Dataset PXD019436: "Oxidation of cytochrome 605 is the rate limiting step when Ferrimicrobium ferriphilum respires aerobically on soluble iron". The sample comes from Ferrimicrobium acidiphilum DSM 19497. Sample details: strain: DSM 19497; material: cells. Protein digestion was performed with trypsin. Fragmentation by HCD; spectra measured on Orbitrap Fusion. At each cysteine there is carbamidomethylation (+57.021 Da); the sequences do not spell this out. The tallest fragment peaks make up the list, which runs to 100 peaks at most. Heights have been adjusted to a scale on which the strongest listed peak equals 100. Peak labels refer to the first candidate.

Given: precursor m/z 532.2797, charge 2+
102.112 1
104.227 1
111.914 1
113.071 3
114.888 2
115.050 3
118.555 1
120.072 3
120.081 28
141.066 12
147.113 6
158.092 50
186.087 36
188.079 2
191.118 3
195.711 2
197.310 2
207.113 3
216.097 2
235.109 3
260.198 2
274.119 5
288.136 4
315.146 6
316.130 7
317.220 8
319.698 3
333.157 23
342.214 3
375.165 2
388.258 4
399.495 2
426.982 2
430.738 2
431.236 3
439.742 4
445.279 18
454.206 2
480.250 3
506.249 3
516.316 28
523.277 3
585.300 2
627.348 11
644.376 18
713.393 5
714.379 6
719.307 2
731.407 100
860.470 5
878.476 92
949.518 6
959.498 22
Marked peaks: 147.11 y1 +K, 260.20 y2 +L, 317.22 y3 +G, 388.26 y4 +A, 445.28 y5 +G, 516.32 y6 +A, 644.38 y7 +Q, 731.41 y8 +S, 878.48 y9 +F, 439.74 y9^2+, 949.52 y10 +A, 186.09 b2 +NA, 333.16 b3 +F, 627.35 y7-17, 713.39 y8-18, 714.38 y8-17, 860.47 y9-18, 430.74 y9-18^2+, 315.15 b3-18, 316.13 b3-17, 158.09 a2, 523.28 p-18^2+, 207.11 internal-FS-28, 216.10 internal-SQ, 235.11 internal-FS, 120.08 immonium F
Best hit: NAFSQAGAGLK - 99%
PTMs: none
Formula: C46H74N14O15
Monoisotopic mass: 1062.5458 Da
Mass error: -0.9 ppm
Share of listed intensity explained: 83%
Backbone bonds with an ion: 10 of 10
Taxon: Ferrimicrobium acidiphilum
Order not shown by the fragments: none